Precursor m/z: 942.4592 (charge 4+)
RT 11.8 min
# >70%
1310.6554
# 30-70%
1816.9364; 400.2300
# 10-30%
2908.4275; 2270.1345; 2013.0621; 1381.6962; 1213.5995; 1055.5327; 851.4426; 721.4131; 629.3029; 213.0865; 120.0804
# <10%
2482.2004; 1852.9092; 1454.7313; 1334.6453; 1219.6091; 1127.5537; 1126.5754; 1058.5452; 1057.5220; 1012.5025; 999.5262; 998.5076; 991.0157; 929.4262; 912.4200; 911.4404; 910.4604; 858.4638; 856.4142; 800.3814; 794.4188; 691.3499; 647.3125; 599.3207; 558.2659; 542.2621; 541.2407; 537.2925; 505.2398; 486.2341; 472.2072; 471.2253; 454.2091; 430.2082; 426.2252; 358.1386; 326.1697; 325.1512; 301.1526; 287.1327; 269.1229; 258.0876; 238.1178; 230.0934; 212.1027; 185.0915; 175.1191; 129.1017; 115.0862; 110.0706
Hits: {"AAFGTQAPDPGSTESLQEKPMEIAPSAGFGGSLHPGAR": 0.90}
Modifications: none | Chemical formula: C163H252N46O55S | Mass error: +0.5 ppm | Order not fixed by the main ion series: A1-A7, P8-D9, P10-I23, G31-L33, P35-A37
What each peak is:
ion	m/z
immonium H	110.07
a2	115.09
immonium F	120.08
y1	175.12
int PS	185.09
int PD	213.09
int GTQ-H2O	269.12
int GTQ	287.13
y4	400.23
y9²⁺	426.23
b5-H2O	430.21
int PMEI	471.23
int EKPM	486.23
y5	537.29
int PMEIA	542.26
b6-H2O	558.27
b7-H2O	629.30
b7	647.31
y15²⁺	691.35
y8	794.42
y9	851.44
y10	998.51
y11	1055.53
y12	1126.58
y13	1213.60
y14	1310.66
y15	1381.70
y29²⁺	1454.73
y29	2908.43

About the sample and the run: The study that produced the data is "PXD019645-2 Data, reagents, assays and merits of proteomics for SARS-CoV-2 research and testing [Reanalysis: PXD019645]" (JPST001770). The sample was digested using trypsin. Tandem mass spectra were obtained on Orbitrap Fusion Lumos.